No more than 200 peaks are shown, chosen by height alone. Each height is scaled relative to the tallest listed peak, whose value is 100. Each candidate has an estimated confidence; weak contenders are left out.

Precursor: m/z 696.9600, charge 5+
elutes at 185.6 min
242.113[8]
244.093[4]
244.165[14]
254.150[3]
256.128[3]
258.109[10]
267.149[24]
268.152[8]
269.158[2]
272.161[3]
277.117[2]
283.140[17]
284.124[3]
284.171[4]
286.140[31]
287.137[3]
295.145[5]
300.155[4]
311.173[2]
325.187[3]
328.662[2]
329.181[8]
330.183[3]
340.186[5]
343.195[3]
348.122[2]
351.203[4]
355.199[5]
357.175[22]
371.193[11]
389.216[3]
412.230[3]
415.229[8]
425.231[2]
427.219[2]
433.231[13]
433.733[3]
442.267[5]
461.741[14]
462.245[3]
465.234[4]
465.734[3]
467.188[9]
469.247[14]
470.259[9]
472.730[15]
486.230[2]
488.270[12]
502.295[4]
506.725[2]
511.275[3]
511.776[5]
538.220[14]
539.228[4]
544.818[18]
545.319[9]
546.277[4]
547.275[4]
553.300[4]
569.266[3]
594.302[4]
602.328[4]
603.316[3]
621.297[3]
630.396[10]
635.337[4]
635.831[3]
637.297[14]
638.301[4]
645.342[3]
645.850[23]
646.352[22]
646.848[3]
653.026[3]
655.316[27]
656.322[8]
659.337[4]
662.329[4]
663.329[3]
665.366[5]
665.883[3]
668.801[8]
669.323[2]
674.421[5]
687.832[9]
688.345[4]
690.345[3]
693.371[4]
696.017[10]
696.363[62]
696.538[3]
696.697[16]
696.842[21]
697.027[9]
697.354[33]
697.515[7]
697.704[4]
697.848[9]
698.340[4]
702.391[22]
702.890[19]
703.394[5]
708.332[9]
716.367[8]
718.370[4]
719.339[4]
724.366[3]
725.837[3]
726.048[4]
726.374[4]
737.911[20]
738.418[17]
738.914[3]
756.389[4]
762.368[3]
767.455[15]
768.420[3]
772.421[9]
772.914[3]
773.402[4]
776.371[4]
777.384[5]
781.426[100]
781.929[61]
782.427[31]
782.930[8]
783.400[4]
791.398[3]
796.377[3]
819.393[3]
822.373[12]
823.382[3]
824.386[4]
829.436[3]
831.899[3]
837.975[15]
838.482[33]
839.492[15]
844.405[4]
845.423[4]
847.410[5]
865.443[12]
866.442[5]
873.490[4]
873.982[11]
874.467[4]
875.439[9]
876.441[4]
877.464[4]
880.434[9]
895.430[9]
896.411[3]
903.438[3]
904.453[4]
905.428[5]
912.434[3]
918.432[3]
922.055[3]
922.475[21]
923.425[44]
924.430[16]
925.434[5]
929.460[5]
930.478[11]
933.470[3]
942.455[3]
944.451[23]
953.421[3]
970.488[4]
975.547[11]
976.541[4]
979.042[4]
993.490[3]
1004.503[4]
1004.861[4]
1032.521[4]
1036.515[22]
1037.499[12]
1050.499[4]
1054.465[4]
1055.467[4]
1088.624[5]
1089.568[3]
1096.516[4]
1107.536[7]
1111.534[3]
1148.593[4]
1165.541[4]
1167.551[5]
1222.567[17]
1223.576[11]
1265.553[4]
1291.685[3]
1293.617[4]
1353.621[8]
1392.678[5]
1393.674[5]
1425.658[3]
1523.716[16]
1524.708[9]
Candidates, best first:
1) VADALTNAVAHVDDMPNALSALSDLHAHKLRVD with an M+1 precursor - 85%
Modifications: none
Monoisotopic mass: 3478.7627 Da
Share of listed intensity explained: 42%
From protein: Hemoglobin subunit alpha (HBA1, P69905)
Location: 63-95
Organism: Homo sapiens
Observed mass: 3479.764 Da (M+1 peak)
Stretches of unproven order: V1-D3, N7-A8, V9-V12, P16-N17, R31-D33
Peak identities:
y3	389.216
y4	502.295
y5	630.396
y6	767.455
y7	838.482
y8	975.547
y8^2+	488.270
y9	1088.624
y9^2+	544.818
y10^2+	602.328
y11^2+	645.850
y12^2+	702.391
y13^2+	737.911
y14^2+	781.426
y15^2+	837.975
y16^2+	873.490
y18^2+	979.042
y18^3+	653.026
y21^3+	773.402
y27^3+	970.488
b3	286.140
b4	357.175
b5	470.259
b8	756.389
b14	1392.678
b15	1523.716
b15^2+	762.368
b18^2+	903.438
b29^3+	993.490
y14-H2O^2+	772.421
b6-H2O	553.300
b14-H2O^2+	687.832
a4	329.181
a5	442.267
internal ALS-H2O	254.150
internal ADA	258.109
internal ALS	272.161
internal PNA	283.140
internal TNA	287.137
internal DAL	300.155
internal ALSA	343.195
internal ADAL	371.193
internal HVDD	467.188
a4 iso1	330.183
y9^2+ iso1	545.319
y11^2+ iso1	646.352
y11^2+ iso2	646.848
y12^2+ iso1	702.890
y12^2+ iso2	703.394
y13^2+ iso1	738.418
y13^2+ iso2	738.914
y14^2+ iso1	781.929
y14^2+ iso2	782.427
y14^2+ iso3	782.930
y7 iso1	839.492
b14 iso1	1393.674
b15 iso1	1524.708

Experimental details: This sample is of Homo sapiens origin. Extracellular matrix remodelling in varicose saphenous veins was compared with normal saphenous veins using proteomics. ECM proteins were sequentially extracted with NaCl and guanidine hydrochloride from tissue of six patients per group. Conditions of this sample: material: saphenous vein tissue; clinical group: varicose vein; extract: 0.5 M NaCl extract. The peptide ions were fragmented by HCD.